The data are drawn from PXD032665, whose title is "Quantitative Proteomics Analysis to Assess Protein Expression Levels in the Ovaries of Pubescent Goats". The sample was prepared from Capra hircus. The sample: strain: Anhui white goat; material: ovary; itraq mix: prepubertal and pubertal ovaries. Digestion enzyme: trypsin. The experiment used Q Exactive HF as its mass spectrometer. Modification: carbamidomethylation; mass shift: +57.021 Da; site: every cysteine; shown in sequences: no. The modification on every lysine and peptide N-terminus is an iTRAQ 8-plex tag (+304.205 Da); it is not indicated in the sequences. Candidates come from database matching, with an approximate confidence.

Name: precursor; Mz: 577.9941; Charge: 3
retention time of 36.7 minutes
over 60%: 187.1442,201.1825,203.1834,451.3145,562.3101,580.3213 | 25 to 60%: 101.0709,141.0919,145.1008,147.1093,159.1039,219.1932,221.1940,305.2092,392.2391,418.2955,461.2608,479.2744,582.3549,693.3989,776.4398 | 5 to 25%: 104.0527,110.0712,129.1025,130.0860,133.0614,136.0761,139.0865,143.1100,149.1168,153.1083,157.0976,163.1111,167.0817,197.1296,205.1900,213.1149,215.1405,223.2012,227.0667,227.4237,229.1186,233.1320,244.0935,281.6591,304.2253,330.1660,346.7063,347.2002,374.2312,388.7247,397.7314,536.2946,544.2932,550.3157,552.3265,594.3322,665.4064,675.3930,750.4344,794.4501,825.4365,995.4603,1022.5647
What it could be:
  SSTITLDQMK [99%]
Formula: C60[13C]14H130N18[15N]2O24S
Precursor error: -5.4 ppm
Intensity explained: 43%
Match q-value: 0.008
Observed mass: 1730.960 Da
Fragment ions: y1 +K 451.3145, y2 +M 582.3549, y4 +DQ 825.4365, b1 +S 392.2391, b2 +S 479.2744, b3 +T 580.3213, b4 +I 693.3989, b5 +T 794.4501, b7 +LD 1022.5647, y3-NH3++ 347.2002, b2-H2O 461.2608, b3-H2O 562.3101, b4-H2O 675.3930, b5-H2O 776.4398, a3 552.3265, a4 665.4064, internal TLD 330.1660, imm. Q 101.0709, imm. M 104.0527, cleaved tag 305.2092